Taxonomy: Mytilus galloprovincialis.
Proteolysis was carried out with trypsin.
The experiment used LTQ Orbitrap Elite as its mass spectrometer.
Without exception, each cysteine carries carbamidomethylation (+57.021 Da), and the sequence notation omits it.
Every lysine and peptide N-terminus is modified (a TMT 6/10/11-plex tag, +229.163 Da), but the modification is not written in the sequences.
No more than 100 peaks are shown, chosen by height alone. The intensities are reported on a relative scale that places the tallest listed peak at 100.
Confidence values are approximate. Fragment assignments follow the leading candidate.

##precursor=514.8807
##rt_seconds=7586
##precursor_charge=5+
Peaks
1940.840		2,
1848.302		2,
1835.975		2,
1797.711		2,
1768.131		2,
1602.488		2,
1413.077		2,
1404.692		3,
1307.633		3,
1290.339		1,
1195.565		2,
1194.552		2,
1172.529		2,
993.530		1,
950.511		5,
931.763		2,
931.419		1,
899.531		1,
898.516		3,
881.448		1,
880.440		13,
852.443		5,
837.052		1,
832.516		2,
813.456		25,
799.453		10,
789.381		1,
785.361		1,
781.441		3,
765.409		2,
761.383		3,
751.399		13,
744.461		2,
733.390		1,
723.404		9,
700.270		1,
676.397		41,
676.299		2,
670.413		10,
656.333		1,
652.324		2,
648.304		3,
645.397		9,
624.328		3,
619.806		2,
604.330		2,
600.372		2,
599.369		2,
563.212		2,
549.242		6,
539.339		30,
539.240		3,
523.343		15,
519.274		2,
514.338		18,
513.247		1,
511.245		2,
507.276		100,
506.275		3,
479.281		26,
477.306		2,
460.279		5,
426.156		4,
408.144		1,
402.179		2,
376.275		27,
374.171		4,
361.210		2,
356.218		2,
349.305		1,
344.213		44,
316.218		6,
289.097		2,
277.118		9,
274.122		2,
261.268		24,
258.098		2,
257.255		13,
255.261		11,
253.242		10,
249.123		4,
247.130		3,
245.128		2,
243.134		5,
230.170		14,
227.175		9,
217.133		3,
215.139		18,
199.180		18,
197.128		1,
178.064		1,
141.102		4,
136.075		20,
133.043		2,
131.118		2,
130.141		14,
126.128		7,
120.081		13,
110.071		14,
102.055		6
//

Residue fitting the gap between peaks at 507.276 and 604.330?
The gap comes to 97.054. The residue that fits is proline (P), residue mass 97.053.

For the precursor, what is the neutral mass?
2569.367 Da, obtained as 5 × (m/z − 1.00728).

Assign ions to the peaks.
376.275 is y1, 539.339 is y2, 676.397 is y3, 813.456 is y4, 950.511 is y5, 619.806 is y7^2, 344.213 is b1, 507.276 is b2, 604.330 is b3, 751.399 is b4, 880.440 is b5, 993.530 is b6, 733.390 is b4-H2O, 316.218 is a1, 479.281 is a2, 723.404 is a4, 852.443 is a5, 199.180 is II-CO internal, 215.139 is EI-CO internal, 217.133 is PF-CO internal, 227.175 is II internal, 243.134 is EI internal, 245.128 is PF internal, 249.123 is FE-CO internal, 274.122 is LC internal, 277.118 is FE internal, 289.097 is CQ internal, 356.218 is EII internal, 374.171 is PFE internal, 402.179 is LCQ internal, 426.156 is CQH internal, 539.240 is LCQH internal, 563.212 is CQHH internal, 102.055 is Imm-E, 110.071 is Imm-H, 120.081 is Imm-F, 133.043 is Imm-C(cam), 136.075 is Imm-Y, 230.170 is tag ion, 126.128 is reporter ion, 130.141 is reporter ion, 881.448 is b5 M+1

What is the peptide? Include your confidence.
NYPFEIIILCQHHHYK
Estimated probability: 99%
Runners-up: none

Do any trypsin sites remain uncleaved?
None present.

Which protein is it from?
Galectin (A0A0C5Q4G0), residues 94 to 109.